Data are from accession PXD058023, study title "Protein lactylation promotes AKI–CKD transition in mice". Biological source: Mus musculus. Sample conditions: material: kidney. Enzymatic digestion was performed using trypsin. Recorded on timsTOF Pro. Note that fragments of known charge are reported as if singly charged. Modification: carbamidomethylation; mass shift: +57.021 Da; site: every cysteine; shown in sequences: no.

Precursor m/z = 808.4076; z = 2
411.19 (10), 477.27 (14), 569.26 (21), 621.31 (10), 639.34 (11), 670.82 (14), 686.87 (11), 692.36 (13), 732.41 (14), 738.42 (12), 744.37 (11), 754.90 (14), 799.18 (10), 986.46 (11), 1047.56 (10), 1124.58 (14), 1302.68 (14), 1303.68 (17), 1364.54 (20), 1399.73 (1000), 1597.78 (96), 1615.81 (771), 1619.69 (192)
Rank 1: TDPPSADK[+72.0211]TLLEEK [speculative]
Observed mass: 1614.801 Da
What each peak is:
mz,ion
1399.73,y12+
1615.81,precursor+
569.26,b6+
1303.68,y11+ 13C
732.41,y6+
1302.68,y11+
411.19,b4+
1047.56,y8+